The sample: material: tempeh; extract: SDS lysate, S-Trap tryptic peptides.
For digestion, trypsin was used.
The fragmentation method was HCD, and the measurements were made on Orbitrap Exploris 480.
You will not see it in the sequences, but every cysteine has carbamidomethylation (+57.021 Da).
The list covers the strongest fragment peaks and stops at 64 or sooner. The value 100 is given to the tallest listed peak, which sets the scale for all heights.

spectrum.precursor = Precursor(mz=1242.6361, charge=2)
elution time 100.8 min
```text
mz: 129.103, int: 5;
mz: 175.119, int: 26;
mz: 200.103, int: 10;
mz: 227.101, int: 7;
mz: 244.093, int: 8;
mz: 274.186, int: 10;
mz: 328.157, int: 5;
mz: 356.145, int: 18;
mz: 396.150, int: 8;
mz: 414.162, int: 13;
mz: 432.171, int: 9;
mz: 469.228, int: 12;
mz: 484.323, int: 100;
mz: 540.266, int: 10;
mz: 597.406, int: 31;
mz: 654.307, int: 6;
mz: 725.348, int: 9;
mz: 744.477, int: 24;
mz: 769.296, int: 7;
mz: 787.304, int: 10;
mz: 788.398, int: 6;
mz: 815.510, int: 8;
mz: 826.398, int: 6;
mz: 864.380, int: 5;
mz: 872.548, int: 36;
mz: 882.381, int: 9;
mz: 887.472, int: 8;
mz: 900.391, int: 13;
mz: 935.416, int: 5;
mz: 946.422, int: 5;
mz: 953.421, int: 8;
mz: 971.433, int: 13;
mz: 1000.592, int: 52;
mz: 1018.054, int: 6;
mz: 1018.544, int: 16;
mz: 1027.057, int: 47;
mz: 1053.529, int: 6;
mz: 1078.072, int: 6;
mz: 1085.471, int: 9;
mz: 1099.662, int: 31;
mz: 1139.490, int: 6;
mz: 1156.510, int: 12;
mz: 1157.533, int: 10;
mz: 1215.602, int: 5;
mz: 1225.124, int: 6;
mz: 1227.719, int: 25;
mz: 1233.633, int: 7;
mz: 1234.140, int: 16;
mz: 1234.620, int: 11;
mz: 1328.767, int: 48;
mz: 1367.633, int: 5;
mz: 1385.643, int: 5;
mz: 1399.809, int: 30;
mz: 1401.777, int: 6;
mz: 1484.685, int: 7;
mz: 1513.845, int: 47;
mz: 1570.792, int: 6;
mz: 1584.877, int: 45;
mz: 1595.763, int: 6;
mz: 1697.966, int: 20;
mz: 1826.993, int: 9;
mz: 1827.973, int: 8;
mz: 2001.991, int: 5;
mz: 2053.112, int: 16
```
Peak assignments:
mz,ion
175.119,y1 +R
274.186,y2 +V
484.323,y4 +PI
597.406,y5 +L
744.477,y6 +F
815.510,y7 +A
1000.592,y9 +QG
1099.662,y10 +V
1227.719,y11 +Q
1328.767,y12 +T
1399.809,y13 +A
1513.845,y14 +N
1584.877,y15 +A
1697.966,y16 +L
1826.993,y17 +E
2053.112,y19 +PE
1027.057,y19^2
244.093,b3 +AGD
432.171,b5 +ST
787.304,b8 +PEE
900.391,b9 +L
971.433,b10 +A
1085.471,b11 +N
1156.510,b12 +A
1484.685,b15 +TQV
1018.054,y19-18^2
1018.544,y19-17^2
414.162,b5-18
769.296,b8-18
882.381,b9-18
953.421,b10-18
1139.490,b12-17
1233.633,prec-18^2
227.101,int(PE)
356.145,int(PEE)
469.228,int(PEEL)
540.266,int(PEELA)
654.307,int(PEELAN)
1234.140,prec-18^2 isotope
Call: AGDSTPEELANATQVQGAFLPIVR
Certainty: 99%
Modified residues: none; Elemental formula: C108H174N30O37; Calculated monoisotopic mass: 2483.2656 Da; Bond coverage: 17 of 23; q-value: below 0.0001; Precursor neutral mass: 2483.258 Da; Residues whose order the peaks leave open: A1-D3, S4-T5, P6-E7, Q16-G17, P21-I22